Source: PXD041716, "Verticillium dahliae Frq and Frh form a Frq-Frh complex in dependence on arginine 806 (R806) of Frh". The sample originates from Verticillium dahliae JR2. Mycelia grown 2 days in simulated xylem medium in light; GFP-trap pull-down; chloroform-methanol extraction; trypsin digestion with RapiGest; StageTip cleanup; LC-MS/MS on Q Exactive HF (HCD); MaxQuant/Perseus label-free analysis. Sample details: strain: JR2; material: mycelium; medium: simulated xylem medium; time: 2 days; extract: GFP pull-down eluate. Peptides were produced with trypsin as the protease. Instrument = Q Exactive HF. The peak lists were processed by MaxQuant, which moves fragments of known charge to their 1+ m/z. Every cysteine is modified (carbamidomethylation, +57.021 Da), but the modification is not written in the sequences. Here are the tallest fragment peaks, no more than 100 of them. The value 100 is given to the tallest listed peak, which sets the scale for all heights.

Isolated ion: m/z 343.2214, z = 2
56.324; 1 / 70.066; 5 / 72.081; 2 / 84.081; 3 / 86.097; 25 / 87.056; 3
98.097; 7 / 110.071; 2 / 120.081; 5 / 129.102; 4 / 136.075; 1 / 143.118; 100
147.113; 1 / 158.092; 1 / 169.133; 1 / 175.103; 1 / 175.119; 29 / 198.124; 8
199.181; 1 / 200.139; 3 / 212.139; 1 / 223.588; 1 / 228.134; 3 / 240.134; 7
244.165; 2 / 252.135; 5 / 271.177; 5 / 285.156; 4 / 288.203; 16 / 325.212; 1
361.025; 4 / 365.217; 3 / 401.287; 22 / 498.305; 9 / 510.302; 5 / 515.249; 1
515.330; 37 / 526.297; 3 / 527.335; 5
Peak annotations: {"86.097": "immonium L/I", "143.118": "a2", "158.092": "y1-NH3", "175.119": "y1", "200.139": "a3", "228.134": "b3", "271.177": "y2-NH3", "285.156": "b4", "288.203": "y2", "401.287": "y3", "498.305": "y5-NH3", "515.330": "y5"}
Candidate sequences:
1) GIGGLLR - 95%
Modified residues: none
Calculated mass: 684.4283 Da
Backbone bonds with an ion: 5 of 6
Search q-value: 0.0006
Measured neutral mass: 684.428 Da
Specificity: one end was not made by the enzyme
Order not fixed by the main ion series: G1-I2